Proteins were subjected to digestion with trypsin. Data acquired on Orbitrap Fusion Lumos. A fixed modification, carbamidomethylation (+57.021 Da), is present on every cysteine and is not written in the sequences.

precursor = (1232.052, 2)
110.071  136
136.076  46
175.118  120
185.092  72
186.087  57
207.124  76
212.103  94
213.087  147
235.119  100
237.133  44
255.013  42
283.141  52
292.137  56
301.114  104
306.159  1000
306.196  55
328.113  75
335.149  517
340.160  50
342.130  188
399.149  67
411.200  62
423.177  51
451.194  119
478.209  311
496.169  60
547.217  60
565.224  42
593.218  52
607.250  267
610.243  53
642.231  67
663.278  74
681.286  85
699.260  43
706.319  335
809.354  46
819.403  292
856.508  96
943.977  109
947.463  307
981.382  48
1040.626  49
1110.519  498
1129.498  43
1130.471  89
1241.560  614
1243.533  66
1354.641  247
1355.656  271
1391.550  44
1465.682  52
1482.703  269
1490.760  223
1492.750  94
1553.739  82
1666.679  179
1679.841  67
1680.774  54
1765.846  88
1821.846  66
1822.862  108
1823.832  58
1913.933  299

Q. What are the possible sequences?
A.
  ANDPDEGPNAQIMYQIVEGDMR [99%]

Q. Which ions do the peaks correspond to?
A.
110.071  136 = unknown
136.076  46 = Y immonium
175.118  120 = y1
185.092  72 = int(DP-CO)
186.087  57 = b2
207.124  76 = unknown
212.103  94 = int(PN)
213.087  147 = int(DP)
235.119  100 = unknown
237.133  44 = unknown
255.013  42 = unknown
283.141  52 = int(PNA)
292.137  56 = unknown
301.114  104 = b3
306.159  1000 = y2
306.196  55 = unknown
328.113  75 = int(DPD)
335.149  517 = unknown
340.160  50 = int(GPNA)
342.130  188 = int(PDE)
399.149  67 = int(PDEG)
411.200  62 = int(PNAQ)
423.177  51 = unknown
451.194  119 = unknown
478.209  311 = y4
496.169  60 = b5-NH3
547.217  60 = unknown
565.224  42 = unknown
593.218  52 = unknown
607.250  267 = y5
610.243  53 = int(PDEGPN)
642.231  67 = b6
663.278  74 = unknown
681.286  85 = unknown
699.260  43 = b7
706.319  335 = y6
809.354  46 = unknown
819.403  292 = y7
856.508  96 = unknown
943.977  109 = unknown
947.463  307 = y8
981.382  48 = b10
1040.626  49 = unknown
1110.519  498 = y9
1129.498  43 = unknown
1130.471  89 = unknown
1241.560  614 = y10
1243.533  66 = unknown
1354.641  247 = y11
1355.656  271 = y11 isotope
1391.550  44 = unknown
1465.682  52 = y12-NH3
1482.703  269 = y12
1490.760  223 = unknown
1492.750  94 = unknown
1553.739  82 = y13
1666.679  179 = unknown
1679.841  67 = unknown
1680.774  54 = unknown
1765.846  88 = unknown
1821.846  66 = y16
1822.862  108 = y16 isotope
1823.832  58 = unknown
1913.933  299 = unknown